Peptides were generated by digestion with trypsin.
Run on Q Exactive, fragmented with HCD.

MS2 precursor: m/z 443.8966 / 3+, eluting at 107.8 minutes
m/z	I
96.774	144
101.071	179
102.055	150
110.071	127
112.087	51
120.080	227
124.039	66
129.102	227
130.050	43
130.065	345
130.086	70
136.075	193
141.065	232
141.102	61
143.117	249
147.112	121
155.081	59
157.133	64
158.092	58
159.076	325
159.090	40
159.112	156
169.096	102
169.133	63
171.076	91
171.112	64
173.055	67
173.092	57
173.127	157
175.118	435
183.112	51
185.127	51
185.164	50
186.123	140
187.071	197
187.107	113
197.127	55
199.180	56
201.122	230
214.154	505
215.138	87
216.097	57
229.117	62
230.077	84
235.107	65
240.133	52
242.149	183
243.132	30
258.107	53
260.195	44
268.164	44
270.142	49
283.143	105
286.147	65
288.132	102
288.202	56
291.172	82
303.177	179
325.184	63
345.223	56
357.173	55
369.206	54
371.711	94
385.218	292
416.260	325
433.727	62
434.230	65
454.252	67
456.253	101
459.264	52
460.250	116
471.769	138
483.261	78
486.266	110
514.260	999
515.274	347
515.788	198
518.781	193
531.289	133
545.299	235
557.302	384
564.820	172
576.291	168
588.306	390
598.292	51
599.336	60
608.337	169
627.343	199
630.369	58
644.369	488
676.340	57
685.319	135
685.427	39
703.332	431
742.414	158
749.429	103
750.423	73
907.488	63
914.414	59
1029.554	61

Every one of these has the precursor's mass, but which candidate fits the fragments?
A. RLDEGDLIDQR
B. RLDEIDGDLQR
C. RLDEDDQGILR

Which one? B, RLDEIDGDLQR. The b and y ions that match come to 7 for A, 10 for B and 4 for C.

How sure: 0.99
Annotated peaks: Q immonium at 101.071; E immonium at 102.055; R-NH3 immonium at 112.087; y1-NH3 at 158.092; y1 at 175.118; y2-NH3 at 286.147; y2 at 303.177; int(DLQ) at 357.173; b3 at 385.218; y3 at 416.260; a4 at 486.266; b4 at 514.260; y4 at 531.289; y5 at 588.306; b5 at 627.343; y6-H2O at 685.319; y6 at 703.332; b8 at 914.414